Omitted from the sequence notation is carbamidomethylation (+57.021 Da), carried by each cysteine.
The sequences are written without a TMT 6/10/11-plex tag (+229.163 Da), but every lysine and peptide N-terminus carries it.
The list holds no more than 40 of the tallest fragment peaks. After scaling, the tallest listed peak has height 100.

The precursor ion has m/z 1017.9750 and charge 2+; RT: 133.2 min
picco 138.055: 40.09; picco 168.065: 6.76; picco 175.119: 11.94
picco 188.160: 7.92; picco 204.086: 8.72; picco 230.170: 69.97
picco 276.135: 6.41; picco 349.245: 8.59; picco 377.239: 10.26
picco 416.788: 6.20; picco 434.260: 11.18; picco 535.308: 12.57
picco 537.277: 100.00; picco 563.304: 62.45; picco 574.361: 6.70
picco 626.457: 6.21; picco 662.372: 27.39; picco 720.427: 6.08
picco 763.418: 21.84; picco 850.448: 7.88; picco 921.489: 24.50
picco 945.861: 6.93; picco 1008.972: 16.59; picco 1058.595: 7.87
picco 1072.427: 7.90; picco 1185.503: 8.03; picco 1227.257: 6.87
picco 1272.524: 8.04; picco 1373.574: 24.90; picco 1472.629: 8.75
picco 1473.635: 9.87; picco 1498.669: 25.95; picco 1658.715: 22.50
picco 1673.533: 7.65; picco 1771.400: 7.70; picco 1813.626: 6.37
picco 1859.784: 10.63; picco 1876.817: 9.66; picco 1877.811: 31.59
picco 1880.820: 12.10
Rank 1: FGEVTSASNCTDFQSR 99%
Modified residues: only the fixed ones | Formula: C82[13C]4H132N23[15N]O31S | Theoretical neutral mass: 2033.9316 Da | Backbone bonds with an ion: 9 of 15 | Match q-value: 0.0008 | Organism: Homo sapiens | Residues whose order the peaks leave open: S8-D12, F13-S15
Matched peaks: {"175.119": "y1", "230.170": "intact tag", "276.135": "internal-FQ", "349.245": "a1", "377.239": "b1", "434.260": "b2", "535.308": "a3", "537.277": "y4", "563.304": "b3", "662.372": "b4", "763.418": "b5", "850.448": "b6", "921.489": "b7", "1008.972": "precursor-H2O++", "1185.503": "y10", "1272.524": "y11", "1373.574": "y12", "1498.669": "b12", "1658.715": "y15"}

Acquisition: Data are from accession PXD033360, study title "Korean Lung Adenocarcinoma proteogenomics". The sample was prepared from Homo sapiens. Recorded for this sample: material: lung tissue; clinical group: never-smoker lung adenocarcinoma without EGFR or ALK alteration; extract: tryptic peptides, high-pH reversed-phase fraction, global proteome; fraction: 12. The protease used was trypsin. Instrument: Q Exactive (fragmentation by HCD).